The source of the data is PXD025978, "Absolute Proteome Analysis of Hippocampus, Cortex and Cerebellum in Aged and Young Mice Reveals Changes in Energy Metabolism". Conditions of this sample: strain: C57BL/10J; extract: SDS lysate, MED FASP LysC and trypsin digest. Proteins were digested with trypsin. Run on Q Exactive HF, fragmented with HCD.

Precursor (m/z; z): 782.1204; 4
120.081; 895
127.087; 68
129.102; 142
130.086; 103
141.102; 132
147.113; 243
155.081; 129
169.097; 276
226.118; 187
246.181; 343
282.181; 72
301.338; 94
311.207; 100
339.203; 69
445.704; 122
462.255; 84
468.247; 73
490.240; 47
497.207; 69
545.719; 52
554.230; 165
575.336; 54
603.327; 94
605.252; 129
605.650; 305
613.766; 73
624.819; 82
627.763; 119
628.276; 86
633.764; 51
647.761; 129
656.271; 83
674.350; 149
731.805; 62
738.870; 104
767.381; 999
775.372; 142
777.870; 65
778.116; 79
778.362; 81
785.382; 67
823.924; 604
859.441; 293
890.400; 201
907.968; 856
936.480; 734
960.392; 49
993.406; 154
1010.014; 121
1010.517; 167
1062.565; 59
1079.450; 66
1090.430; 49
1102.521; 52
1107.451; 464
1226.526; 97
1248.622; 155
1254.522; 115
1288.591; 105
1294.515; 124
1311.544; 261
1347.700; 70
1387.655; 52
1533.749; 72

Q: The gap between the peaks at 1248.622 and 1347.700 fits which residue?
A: The observed gap, 99.078, agrees with the residue mass of valine (V), 99.068.

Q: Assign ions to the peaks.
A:
120.081  immonium F
127.087  internal GP-CO
129.102  y1-H2O
130.086  y1-NH3
141.102  internal PA-CO
147.113  y1
155.081  internal GP
169.097  internal PA
226.118  internal GPA
246.181  y2
282.181  internal PAL
339.203  internal GPAL
445.704  b8++
462.255  y4
468.247  internal PALGE
490.240  b4
497.207  b9++
545.719  b10-NH3++
554.230  b10++
575.336  y5
603.327  b5
605.650  y17+++
624.819  y11++
627.763  b11++
647.761  b12-NH3++
656.271  b12++
674.350  y12++
731.805  b14-NH3++
738.870  y13++
767.381  y14++
775.372  b7
777.870  p-NH3++++
778.116  p-NH3++++ 13C
778.362  p-NH3++++ 13C2
823.924  y15++
859.441  y16++
890.400  b8
907.968  y17++
936.480  y18++
993.406  b9
1010.014  y19++
1010.517  y19++ 13C
1062.565  y9
1079.450  a10
1090.430  b10-NH3
1107.451  b10
1226.526  a11
1248.622  y11
1254.522  b11
1294.515  b12-NH3
1311.544  b12
1347.700  y12
1533.749  y14

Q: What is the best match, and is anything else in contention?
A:
1. FGRELGDDCNFGPALGEVGEAMRELSEVK, probability 0.99

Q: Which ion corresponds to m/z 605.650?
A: That peak, m/z 605.650, is y17+++: the last 17 residues (PALGEVGEAMRELSEVK), charge 3+.

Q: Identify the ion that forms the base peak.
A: m/z 767.381 is identified as y14++, representing the last 14 residues (GEVGEAMRELSEVK), charge 2+.

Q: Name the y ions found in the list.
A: y1, y2, y4, y5, y9, y11, y12, y13, y14, y15, y16, y17, y18 and y19.